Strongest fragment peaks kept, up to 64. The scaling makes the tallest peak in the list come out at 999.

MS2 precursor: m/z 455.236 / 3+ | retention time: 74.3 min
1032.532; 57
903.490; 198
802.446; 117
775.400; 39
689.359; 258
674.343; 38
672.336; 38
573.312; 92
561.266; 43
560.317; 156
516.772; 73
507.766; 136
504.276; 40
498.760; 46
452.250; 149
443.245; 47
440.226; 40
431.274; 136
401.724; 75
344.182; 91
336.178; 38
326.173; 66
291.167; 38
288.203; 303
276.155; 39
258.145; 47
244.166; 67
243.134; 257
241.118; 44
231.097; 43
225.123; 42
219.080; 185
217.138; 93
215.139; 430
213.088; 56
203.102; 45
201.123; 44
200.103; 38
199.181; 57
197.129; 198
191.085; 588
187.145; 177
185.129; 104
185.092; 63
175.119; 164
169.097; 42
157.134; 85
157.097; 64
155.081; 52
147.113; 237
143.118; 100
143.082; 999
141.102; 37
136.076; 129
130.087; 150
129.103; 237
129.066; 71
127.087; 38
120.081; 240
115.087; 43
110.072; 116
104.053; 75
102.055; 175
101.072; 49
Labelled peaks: 147.113 = y1 +K | 431.274 = y3 +QR | 560.317 = y4 +E | 689.359 = y5 +E | 802.446 = y6 +L | 401.724 = y6++ | 903.490 = y7 +T | 452.250 = y7++ | 1032.532 = y8 +E | 516.772 = y8++ | 573.312 = y9++ +L | 219.080 = b2 +SM | 129.103 = y1-H2O | 130.087 = y1-NH3 | 672.336 = y5-NH3 | 336.178 = y5-H2O++ | 443.245 = y7-H2O++ | 507.766 = y8-H2O++ | 191.085 = a2 | 326.173 = internal LET-H2O | 344.182 = internal LET | 101.072 = imm Q | 102.055 = imm E | 104.053 = imm M
Peptide matches:
* SMLETLEEQRK (very high, 99%)
PTMs: none | Formula: C56H98N16O21S | Calculated mass: 1362.6813 Da | Bond coverage: 8 of 10 | Organism: Caenorhabditis elegans | Precursor neutral mass: 1362.686 Da | Residues the ladder does not order: S1-M2, Q9-R10

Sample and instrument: Species listed for the study: Caenorhabditis elegans and Homo sapiens. Digestion was done with trypsin. For these measurements the instrument was Q Exactive HF and fragmentation was done by HCD.